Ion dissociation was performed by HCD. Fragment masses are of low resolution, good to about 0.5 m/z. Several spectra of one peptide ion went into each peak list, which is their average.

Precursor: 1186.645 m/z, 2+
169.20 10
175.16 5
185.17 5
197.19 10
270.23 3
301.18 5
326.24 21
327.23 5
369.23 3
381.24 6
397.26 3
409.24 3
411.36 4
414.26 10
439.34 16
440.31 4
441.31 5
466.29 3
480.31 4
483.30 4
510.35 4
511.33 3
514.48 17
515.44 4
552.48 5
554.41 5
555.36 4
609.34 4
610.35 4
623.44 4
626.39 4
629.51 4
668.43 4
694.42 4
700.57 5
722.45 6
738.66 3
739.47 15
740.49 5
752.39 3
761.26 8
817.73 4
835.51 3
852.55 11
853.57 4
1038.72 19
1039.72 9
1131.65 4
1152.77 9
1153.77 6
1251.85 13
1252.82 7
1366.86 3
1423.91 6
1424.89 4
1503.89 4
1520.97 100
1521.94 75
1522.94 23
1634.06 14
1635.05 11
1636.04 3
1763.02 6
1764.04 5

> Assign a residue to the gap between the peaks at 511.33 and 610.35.
Gap: 99.02 | Match: valine (V) | Residue mass: 99.07

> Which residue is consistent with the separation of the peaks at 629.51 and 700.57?
The step is 71.06; alanine (A) has residue mass 71.04 and matches it.

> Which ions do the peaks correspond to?
175.16 y1 +R; 514.48 y4 +LLL; 629.51 y5 +D; 700.57 y6 +A; 1038.72 y9 +PQL; 1152.77 y10 +N; 1251.85 y11 +V; 626.39 y11(2+); 1366.86 y12 +D; 1423.91 y13 +G; 1520.97 y14 +P; 761.26 y14(2+); 1634.06 y15 +L; 817.73 y15(2+); 1763.02 y16 +E; 185.17 b2 +IA; 414.26 b4 +ND; 511.33 b5 +P; 610.35 b6 +V; 739.47 b7 +E; 852.55 b8 +L; 270.23 y2-H2O; 1503.89 y14-NH3; 397.26 b4-NH3; 722.45 b7-NH3; 835.51 b8-NH3; 483.30 a5; 515.44 y4 M+1; 740.49 b7 M+1; 853.57 b8 M+1; 1039.72 y9 M+1; 1153.77 y10 M+1; 1252.82 y11 M+1; 1424.89 y13 M+1; 1521.94 y14 M+1; 1635.05 y15 M+1; 1764.04 y16 M+1

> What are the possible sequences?
1. IANDPVELPGDVNPQLADLLLR (confidence 0.99)

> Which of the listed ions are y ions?
y1, y4, y5, y6, y9, y10, y11, y12, y13, y14, y15 and y16.